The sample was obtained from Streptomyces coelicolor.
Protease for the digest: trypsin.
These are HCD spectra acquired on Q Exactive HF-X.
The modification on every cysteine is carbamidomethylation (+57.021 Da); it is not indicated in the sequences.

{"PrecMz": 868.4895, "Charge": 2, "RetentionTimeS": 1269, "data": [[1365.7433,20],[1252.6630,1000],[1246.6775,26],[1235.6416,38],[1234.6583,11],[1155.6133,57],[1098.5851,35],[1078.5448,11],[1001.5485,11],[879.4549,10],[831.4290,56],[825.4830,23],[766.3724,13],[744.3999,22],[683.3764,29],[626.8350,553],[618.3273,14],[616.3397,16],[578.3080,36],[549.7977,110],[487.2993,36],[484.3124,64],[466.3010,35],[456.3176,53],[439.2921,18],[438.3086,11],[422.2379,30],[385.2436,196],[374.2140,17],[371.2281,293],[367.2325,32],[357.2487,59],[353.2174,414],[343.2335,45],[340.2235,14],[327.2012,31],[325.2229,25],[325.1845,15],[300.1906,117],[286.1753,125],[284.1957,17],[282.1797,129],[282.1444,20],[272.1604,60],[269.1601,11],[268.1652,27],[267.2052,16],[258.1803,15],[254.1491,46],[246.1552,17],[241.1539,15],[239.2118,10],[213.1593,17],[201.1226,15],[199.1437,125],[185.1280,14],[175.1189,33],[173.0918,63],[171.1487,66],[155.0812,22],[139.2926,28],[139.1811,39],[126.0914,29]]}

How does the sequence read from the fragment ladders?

The precursor is at m/z 868.4895, its charge is 2+, and its neutral mass is 1734.964 Da.

y ladder as read from the C-terminus, with water plus a proton (19.018) as the base:
y1 175.1189: +156.1011 = R
y2 246.1552: +71.0363 = A
y3 374.2140: +128.0588 = Q
y4 487.2993: +113.0853 = L/I
y5 616.3397: +129.0404 = E
y6 744.3999: +128.0602 = Q
y7 831.4290: +87.0291 = S
y 1098.5851: +267.1561 = residues left unassigned
y 1155.6133: +57.0282 = G
y 1252.6630: +97.0497 = P
y 1365.7433: +113.0803 = L/I
Step from the last y ion to MH+: 370.23 = residues left unassigned

b fragments, read from the N-terminus, starting with one proton (1.007):
b2 199.1437: +198.1364 = a gap consistent with V + V
b3 300.1906: +101.0469 = T
b4 371.2281: +71.0375 = A
b5 484.3124: +113.0843 = L/I

From these steps alone: <198.1364>TALPG<267.1561>SQELQAR. L stands for leucine or isoleucine, which have the same mass.

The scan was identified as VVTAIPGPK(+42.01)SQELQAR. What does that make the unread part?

VV weighs 198.137, for the gap of 198.1364.
PK(+42.01) weighs 267.158, for the gap of 267.1561.
The peptide's calculated mass is 1734.963 Da.

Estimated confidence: confident
Marked peaks:
| m/z | ion |
|---|---|
| 126.0914 | imm. K(ac)-NH3 |
| 155.0812 | int(PG) |
| 171.1487 | a2 |
| 173.0918 | int(TA) |
| 175.1189 | y1 |
| 185.1280 | int(AI) |
| 199.1437 | b2 |
| 201.1226 | int(VT) |
| 246.1552 | y2 |
| 254.1491 | int(VTA-H2O) |
| 268.1652 | int(PK(+42.01)) |
| 272.1604 | int(VTA) |
| 282.1797 | b3-H2O |
| 286.1753 | int(TAI) |
| 300.1906 | b3 |
| 325.1845 | int(GPK(+42.01)) |
| 343.2335 | a4 |
| 353.2174 | b4-H2O |
| 371.2281 | b4 |
| 374.2140 | y3 |
| 385.2436 | int(VTAI) |
| 422.2379 | int(PGPK(+42.01)) |
| 456.3176 | a5 |
| 466.3010 | b5-H2O |
| 484.3124 | b5 |
| 487.2993 | y4 |
| 549.7977 | y9^2 |
| 578.3080 | y10^2 |
| 616.3397 | y5 |
| 618.3273 | y11-NH3^2 |
| 626.8350 | y11^2 |
| 683.3764 | y12^2 |
| 744.3999 | y6 |
| 831.4290 | y7 |
| 1098.5851 | y9 |
| 1155.6133 | y10 |
| 1234.6583 | y11-H2O |
| 1235.6416 | y11-NH3 |
| 1252.6630 | y11 |
| 1365.7433 | y12 |